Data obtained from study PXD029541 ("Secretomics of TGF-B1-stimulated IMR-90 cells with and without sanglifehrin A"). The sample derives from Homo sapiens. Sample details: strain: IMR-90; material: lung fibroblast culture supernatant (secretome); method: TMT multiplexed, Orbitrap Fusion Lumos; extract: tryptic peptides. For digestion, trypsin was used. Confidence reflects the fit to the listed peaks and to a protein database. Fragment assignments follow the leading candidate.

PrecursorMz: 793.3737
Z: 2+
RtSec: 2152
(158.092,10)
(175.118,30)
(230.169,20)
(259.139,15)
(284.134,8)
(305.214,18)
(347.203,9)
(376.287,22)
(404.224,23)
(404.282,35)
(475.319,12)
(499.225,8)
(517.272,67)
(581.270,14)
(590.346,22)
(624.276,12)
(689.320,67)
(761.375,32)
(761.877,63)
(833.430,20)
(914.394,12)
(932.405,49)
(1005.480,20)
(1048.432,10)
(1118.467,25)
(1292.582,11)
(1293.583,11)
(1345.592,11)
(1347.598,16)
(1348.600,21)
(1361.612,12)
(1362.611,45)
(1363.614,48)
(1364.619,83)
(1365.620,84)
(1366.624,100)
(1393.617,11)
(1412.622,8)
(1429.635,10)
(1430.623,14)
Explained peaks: 175.12 is y1, 347.20 is y3, 581.27 is y5, 404.28 is b1, 475.32 is b2, 590.35 is b3, 833.43 is b5, 1005.48 is b7, 158.09 is y1-NH3, 259.14 is y2-NH3, 517.27 is y5-CH4SO, 689.32 is y7-CH4SO, 932.41 is y9-CH4SO, 1118.47 is y11-CH4SO, 1292.58 is b10-H2O, 1393.62 is b11-H2O, 376.29 is a1, 761.38 is precursor-CH4SO++, 305.21 is whole tag, 1293.58 is b10-H2O iso1
Candidate peptides: {"(+304.21)-VADQDGDSM(+15.99)ATR": "almost certain, 99%"}
Modified residues: a TMTpro tag on the N-terminus and oxidation on M9
Chemical formula: C56[13C]7H105N17[15N]2O26S
Calculated mass: 1584.7374 Da
Precursor mass error: -2.9 ppm
Matched intensity: 45%
Backbone bonds with an ion: 7 of 11
Organism: Homo sapiens
Precursor neutral mass: 1584.733 Da
Stretches of unproven order: Q4-D5, G6-D7, S8-M9, A10-T11